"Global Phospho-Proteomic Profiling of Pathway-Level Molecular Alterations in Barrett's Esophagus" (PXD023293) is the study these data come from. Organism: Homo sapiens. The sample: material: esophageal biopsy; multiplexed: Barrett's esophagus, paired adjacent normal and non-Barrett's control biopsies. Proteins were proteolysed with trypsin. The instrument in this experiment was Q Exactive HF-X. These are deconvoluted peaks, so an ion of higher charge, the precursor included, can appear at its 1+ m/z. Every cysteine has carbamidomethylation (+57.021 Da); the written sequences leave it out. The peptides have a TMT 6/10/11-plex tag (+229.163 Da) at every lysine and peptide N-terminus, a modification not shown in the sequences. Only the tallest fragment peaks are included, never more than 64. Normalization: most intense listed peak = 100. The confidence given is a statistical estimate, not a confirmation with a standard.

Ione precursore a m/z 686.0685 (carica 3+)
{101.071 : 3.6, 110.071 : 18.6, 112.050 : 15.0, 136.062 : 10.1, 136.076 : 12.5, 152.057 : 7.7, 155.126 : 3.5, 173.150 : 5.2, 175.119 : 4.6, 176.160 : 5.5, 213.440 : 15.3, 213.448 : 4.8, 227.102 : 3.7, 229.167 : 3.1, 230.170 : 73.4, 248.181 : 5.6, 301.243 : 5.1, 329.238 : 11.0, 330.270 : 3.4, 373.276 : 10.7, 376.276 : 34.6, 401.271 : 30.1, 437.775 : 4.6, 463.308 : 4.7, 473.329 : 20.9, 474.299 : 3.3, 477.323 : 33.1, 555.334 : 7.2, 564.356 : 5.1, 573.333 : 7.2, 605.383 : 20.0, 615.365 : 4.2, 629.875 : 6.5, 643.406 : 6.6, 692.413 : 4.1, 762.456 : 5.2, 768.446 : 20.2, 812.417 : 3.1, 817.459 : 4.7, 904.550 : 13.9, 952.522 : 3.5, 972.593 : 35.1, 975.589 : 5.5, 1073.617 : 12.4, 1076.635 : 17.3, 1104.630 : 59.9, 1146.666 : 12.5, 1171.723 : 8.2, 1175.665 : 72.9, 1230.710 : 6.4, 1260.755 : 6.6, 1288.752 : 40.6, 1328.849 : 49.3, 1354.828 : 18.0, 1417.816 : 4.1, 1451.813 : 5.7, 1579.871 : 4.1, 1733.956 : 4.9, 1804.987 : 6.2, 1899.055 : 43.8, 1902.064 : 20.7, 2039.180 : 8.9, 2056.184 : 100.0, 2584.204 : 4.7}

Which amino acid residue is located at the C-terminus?
It is lysine (K).

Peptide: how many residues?
Peptide length = 12 residues.

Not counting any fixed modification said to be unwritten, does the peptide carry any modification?
Negative.

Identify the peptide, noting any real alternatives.
SKAEAETLYQTK [0.99]

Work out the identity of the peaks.
2056.184 = precursor, 230.170 = whole tag, 1175.665 = b7, 1288.752 = b8, 376.276 = y1, 477.323 = y2, 768.446 = y4, 605.383 = y3, 136.076 = Y immonium, 1260.755 = a8, 1451.813 = b9, 437.775 = b4(2+), 1579.871 = b10, 101.071 = Q immonium